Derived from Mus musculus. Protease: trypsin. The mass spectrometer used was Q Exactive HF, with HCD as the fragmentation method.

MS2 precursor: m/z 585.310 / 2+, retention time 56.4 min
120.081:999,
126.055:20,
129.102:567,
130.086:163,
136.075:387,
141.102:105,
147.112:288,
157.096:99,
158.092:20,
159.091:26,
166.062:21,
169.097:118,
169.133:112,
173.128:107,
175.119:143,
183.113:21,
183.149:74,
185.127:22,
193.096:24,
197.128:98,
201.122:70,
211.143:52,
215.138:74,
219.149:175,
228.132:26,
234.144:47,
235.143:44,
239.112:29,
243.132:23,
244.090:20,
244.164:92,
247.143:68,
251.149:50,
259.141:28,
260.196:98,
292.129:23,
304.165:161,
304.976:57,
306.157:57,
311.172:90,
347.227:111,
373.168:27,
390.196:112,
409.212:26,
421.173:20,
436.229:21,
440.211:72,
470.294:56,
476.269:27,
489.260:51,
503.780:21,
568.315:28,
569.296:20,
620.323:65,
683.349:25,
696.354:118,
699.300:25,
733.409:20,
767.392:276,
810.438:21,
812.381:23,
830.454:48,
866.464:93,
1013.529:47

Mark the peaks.
y1 = 147.112; y2 = 260.196; y3 = 347.227; y4 = 476.269; y6 = 696.354; y7 = 767.392; y8 = 866.464; y9 = 1013.529; b2 = 157.096; b3 = 304.165; y1-17 = 130.086; a2 = 129.102; int(SL-28) = 173.128; int(SL-18) = 183.113; int(SL) = 201.122; int(VF-28) = 219.149; int(VAG) = 228.132; int(VF) = 247.143; int(AGY) = 292.129; int(AGYE) = 421.173; F immonium = 120.081; Y immonium = 136.075

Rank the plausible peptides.
GVFVAGYESLK (0.99)